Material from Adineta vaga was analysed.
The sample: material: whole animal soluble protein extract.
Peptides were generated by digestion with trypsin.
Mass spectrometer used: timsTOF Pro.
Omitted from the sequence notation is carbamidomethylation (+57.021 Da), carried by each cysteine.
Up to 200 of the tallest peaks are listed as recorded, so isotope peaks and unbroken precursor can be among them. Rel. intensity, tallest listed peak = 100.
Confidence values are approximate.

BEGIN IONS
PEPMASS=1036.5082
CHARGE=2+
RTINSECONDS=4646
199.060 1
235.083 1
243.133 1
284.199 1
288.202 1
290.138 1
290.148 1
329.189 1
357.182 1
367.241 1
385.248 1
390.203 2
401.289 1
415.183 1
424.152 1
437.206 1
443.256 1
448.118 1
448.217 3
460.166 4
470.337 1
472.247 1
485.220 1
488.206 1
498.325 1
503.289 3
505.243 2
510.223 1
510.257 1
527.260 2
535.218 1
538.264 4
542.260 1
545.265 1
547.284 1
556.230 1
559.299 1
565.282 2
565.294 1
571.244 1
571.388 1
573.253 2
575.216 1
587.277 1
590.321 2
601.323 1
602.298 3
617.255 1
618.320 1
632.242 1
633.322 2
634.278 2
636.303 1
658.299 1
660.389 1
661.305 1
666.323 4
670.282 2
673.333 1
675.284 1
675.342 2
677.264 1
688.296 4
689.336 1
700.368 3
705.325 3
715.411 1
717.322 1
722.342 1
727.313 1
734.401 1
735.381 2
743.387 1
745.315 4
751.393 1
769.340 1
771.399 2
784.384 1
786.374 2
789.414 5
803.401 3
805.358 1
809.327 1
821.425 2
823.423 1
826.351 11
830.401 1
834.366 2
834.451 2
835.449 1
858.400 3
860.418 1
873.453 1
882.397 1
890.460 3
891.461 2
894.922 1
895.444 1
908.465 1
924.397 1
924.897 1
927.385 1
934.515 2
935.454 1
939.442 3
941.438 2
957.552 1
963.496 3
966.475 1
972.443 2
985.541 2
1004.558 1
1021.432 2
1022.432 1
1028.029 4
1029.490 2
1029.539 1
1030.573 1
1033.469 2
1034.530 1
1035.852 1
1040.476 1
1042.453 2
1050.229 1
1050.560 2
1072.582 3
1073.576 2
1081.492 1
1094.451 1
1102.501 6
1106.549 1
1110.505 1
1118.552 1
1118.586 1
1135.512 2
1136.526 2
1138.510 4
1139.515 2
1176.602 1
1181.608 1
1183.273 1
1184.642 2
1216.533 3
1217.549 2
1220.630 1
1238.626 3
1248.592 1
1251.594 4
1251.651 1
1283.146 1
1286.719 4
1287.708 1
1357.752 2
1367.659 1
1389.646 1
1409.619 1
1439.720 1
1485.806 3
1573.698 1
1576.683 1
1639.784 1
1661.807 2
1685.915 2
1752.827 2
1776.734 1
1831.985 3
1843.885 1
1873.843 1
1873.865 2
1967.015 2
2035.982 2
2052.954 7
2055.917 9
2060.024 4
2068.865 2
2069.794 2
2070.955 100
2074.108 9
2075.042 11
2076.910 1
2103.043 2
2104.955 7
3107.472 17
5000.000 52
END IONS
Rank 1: LAVTLCYLGDYQGAVDSAR - 90%
Chemical formula: C90H142N24O30S
Calculated mass: 2071.0044 Da
Matched intensity: 7%
Bond coverage: 12 of 18
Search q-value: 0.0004
Precursor neutral mass: 2071.002 Da
Peaks accounted for:
  448.217 y(4)
  547.284 y(5) +V
  618.320 y(6) +A
  675.342 y(7) +G
  803.401 y(8) +Q
  966.475 y(9) +Y
  1081.492 y(10) +D
  1138.510 y(11) +G
  1251.594 y(12) +L
  894.922 y(16)^2+
  284.199 b(3) +LAV
  385.248 b(4) +T
  498.325 b(5) +L
  821.425 b(7) +CY
  934.515 b(8) +L
  1106.549 b(10) +GD
  786.374 y(8)-NH3
  935.454 y(17)-H2O^2+
  470.337 a(5)
  1139.515 y(11) isotope
Likely co-fragmented peptide: ILADDCGLNYICQTFDR/2 at m/z 1037.48, with y(2) 290.148, y(4) 538.264, y(5) 666.323, b(6) 688.296, b(7) 745.315, y(6) 826.351, b(8) 858.400, b(9) 972.443, y(8) 1102.501, b(10) 1135.512, y(9) 1216.533, b(11) 1248.592, y(14) 1776.734